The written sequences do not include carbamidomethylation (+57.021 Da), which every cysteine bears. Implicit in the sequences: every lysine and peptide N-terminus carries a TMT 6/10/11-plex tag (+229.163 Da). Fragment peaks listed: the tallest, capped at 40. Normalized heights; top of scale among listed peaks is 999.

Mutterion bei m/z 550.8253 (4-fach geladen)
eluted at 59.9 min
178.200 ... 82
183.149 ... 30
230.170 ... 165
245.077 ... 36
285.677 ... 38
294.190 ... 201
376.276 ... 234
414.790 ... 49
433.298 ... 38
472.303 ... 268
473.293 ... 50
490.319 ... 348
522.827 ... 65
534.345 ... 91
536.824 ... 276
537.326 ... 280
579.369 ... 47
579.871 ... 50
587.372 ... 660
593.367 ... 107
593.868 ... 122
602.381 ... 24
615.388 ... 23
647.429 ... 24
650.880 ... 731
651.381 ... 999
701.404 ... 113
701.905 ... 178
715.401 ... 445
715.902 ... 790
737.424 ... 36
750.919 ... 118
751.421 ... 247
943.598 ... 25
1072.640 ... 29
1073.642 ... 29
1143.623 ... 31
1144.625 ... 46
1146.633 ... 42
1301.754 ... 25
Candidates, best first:
1) KLQDEIDEALPNK (0.99)
Modifications: only the fixed ones
Calculated mass: 2199.2719 Da
Precursor error: +0.1 ppm
Backbone bonds with an ion: 10 of 12
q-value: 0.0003
From protein: Cytochrome P450 3A11 (Cyp3a11, Q64459)
Residues: 331-343
Taxon: Mus musculus
Residues whose order the peaks leave open: K1-Q3
Annotation: 651.381: b7++ M+1, 650.880: b7++, 587.372: y3, 715.401: b8++, 490.319: y2, 537.326: b5++ M+1, 536.824: b5++, 472.303: b4++, 376.276: y1, 294.190: y3++, 230.170: intact tag, 593.868: b6++ M+1, 750.919: b9++, 593.367: b6++, 473.293: y2-NH3, 414.790: b3++, 285.677: y3-NH3++, 245.077: internal-DE, 1073.642: b5 M+1, 1072.640: b5, 943.598: b4

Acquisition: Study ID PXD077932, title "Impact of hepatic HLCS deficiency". Source organism: Mus musculus. Sample conditions: run type: fraction series; material: liver; genotype: Hlcs floxed; time: 24 h fasted; tmt mix: eGFP-injected control and iCre-injected Hlcs liver knockout; fraction: 3. Protein digestion was performed with trypsin. Instrument: Orbitrap Fusion Lumos (fragmentation by HCD).